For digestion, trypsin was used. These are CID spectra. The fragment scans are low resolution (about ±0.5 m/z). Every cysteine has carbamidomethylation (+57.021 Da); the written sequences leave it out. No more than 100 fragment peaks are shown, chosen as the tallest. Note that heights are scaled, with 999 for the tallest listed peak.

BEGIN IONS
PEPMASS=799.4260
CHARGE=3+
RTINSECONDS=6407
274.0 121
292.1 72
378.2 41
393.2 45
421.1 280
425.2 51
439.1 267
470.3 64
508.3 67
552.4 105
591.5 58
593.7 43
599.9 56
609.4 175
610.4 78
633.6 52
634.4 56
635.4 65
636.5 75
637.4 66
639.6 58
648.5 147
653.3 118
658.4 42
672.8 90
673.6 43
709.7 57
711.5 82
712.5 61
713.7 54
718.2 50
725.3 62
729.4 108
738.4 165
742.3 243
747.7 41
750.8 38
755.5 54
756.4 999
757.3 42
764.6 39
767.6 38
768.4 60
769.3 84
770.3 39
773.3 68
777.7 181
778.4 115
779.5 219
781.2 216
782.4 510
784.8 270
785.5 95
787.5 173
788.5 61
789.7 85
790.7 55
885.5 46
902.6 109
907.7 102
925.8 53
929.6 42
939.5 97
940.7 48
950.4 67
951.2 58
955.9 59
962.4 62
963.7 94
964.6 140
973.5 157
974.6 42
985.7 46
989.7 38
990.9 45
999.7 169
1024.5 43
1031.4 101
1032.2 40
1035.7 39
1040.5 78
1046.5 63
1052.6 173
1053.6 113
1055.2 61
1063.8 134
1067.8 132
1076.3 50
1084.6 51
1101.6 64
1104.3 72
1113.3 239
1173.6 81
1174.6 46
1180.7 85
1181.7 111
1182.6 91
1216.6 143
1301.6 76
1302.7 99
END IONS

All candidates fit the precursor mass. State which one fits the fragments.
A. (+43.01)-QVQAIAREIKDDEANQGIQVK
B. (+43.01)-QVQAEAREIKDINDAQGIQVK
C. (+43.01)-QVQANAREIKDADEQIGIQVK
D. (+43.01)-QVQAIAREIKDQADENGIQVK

Selected: D, (+43.01)-QVQAIAREIKDQADENGIQVK.

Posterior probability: 85%
Labelled peaks: [(648.5, "b11²⁺"), (658.4, "y6"), (672.8, "y12²⁺"), (729.4, "y13²⁺"), (782.4, "a7"), (787.5, "y7"), (788.5, "y7 iso1"), (902.6, "y8"), (907.7, "y16²⁺"), (939.5, "b8"), (973.5, "y9"), (974.6, "y9 iso1"), (999.7, "y18²⁺"), (1052.6, "b9"), (1053.6, "b9 iso1"), (1063.8, "y19²⁺"), (1101.6, "y10"), (1113.3, "y20²⁺"), (1180.7, "b10"), (1216.6, "y11")]